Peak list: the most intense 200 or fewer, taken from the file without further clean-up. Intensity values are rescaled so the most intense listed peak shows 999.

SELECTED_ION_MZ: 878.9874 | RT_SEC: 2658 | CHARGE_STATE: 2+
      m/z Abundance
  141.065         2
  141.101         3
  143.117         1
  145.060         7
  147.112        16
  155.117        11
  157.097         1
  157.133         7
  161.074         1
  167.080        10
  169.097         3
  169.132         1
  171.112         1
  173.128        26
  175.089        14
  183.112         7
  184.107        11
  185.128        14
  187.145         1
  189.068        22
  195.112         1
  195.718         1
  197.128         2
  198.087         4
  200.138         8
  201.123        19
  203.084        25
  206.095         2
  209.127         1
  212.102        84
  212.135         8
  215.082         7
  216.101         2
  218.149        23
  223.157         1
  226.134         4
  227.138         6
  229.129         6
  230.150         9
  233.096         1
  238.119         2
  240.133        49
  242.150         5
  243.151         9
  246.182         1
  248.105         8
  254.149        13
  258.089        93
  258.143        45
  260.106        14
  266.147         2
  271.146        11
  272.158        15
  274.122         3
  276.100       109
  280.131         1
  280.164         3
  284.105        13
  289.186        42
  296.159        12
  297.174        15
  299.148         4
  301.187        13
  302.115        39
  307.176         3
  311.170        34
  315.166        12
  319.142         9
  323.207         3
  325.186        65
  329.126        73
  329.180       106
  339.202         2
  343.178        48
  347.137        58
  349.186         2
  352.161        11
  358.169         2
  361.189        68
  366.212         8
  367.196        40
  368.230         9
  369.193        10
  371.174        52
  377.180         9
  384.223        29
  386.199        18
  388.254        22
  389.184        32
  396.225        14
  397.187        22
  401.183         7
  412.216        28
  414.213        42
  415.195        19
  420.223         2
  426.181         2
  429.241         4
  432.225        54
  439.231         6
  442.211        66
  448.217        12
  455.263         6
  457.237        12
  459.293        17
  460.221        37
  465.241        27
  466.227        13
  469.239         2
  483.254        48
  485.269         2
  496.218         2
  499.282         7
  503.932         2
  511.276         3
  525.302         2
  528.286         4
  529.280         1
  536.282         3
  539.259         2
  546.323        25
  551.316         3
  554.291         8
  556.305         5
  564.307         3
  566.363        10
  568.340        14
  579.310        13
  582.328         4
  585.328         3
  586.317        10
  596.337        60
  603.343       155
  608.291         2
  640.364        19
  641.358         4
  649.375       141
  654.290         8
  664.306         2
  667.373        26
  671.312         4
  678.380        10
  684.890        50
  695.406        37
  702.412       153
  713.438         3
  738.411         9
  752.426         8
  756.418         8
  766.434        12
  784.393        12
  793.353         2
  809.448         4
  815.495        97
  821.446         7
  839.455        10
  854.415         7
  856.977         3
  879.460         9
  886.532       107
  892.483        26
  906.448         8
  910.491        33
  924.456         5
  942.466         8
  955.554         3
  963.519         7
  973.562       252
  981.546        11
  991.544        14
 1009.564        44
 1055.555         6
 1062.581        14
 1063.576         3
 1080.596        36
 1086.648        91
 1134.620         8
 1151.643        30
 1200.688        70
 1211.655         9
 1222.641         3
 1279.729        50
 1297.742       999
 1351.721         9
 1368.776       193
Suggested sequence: MGSIAPNLSAIVGSAVAAK (confidence 99%)
PTMs: none | Molecular formula: C76H133N21O24S | Theoretical neutral mass: 1755.9553 Da | Share of listed intensity explained: 74% | Cleavages seen: 17 of 18
Assigned peaks: 141.101 int. AP-CO, 143.117 int. AV-CO, 145.060 int. GS, 147.112 y1, 157.097 int. VG, 157.133 int. IA-CO, 161.074 a2, 169.097 int. AP, 171.112 int. AV, 184.107 int. PN-CO, 185.128 int. IA, 189.068 b2, 200.138 y2-H2O, 201.123 y2-NH3, 212.102 int. PN, 218.149 y2, 240.133 int. GSI-H2O, 242.150 int. AVA, 248.105 a3, 258.089 b3-H2O, 258.143 int. GSI, 272.158 y3-NH3, 276.100 b3, 289.186 y3, 315.166 int. NLS, 325.186 int. PNL, 329.180 int. GSIA, 361.189 a4, 371.174 b4-H2O, 386.199 int. NLSA, 388.254 y4, 389.184 b4, 396.225 int. IAPN, 412.216 int. PNLS, 432.225 a5, 442.211 b5-H2O, 459.293 y5, 460.221 b5, 483.254 int. PNLSA, 539.259 b6-H2O, 546.323 y6, 585.328 y7-H2O, 586.317 y7-NH3, 596.337 int. PNLSAI, 603.343 y7, 640.364 y14-H2O++, 649.375 y14++, 654.290 b7-NH3, 671.312 b7, 684.890 y15++, 702.412 y8, 784.393 b8, 815.495 y9, 886.532 y10, 924.456 b10-H2O, 942.466 b10, 955.554 y11-H2O, 973.562 y11, 1055.555 b11, 1086.648 y12, 1200.688 y13, 1279.729 y14-H2O, 1297.742 y14, 1368.776 y15

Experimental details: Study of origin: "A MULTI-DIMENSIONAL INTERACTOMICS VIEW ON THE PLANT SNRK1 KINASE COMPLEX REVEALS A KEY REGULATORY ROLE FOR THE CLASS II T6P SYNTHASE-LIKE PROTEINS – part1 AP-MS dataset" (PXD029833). The sample comes from Arabidopsis thaliana. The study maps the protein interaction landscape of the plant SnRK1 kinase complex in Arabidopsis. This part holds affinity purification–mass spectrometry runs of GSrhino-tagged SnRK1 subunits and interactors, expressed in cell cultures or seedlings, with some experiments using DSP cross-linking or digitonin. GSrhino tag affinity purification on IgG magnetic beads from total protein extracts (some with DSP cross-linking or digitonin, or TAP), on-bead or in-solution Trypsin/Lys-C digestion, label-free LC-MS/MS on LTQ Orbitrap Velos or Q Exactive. The peptides come from proteins digested with trypsin.